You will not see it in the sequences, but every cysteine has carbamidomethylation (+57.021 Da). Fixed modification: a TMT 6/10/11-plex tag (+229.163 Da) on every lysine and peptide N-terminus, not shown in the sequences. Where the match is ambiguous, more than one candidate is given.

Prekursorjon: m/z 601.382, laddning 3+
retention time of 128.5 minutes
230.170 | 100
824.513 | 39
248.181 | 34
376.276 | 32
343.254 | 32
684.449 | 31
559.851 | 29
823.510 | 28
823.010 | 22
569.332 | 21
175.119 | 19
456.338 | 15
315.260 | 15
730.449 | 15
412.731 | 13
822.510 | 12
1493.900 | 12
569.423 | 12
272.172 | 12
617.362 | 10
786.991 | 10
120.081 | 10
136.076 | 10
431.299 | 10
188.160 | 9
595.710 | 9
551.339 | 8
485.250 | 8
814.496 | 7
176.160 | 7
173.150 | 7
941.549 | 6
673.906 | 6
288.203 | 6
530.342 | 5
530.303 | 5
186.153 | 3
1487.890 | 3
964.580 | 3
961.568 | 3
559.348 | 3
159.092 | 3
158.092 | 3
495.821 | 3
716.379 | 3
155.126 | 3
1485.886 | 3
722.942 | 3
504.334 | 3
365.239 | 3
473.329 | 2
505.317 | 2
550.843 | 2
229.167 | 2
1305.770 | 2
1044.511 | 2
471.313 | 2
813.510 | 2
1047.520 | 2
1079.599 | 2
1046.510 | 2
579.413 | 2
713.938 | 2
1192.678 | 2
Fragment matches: {"376.276": "y(1)", "431.299": "y(3)++", "495.821": "y(4)++", "559.851": "y(5)++", "617.362": "y(6)++", "673.906": "y(7)++", "730.449": "y(8)++", "343.254": "b(1)", "456.338": "b(2)", "569.423": "b(3)", "684.449": "b(4)", "941.549": "b(6)", "713.938": "b(8)++", "550.843": "y(5)-H2O++", "551.339": "y(5)-NH3++", "315.260": "a(1)", "595.710": "precursor-NH3+++", "230.170": "tag ion"}
Hits:
  LLLDQEQKK, probability 0.98
Modified residues: only the fixed ones | Chemical formula: C73[13C]12H147N16[15N]3O22 | Matched intensity: 48% | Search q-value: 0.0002 | Source protein: DnaJ homolog subfamily C member 8 (DNAJC8, O75937) | Protein positions: 109-117 | Organism: Homo sapiens | Precursor neutral mass: 1801.124 Da | Residues whose order the peaks leave open: Q7-K8

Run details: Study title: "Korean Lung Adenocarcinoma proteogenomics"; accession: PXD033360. Sample from Homo sapiens. The peptides come from proteins digested with trypsin. Setup: Q Exactive, HCD.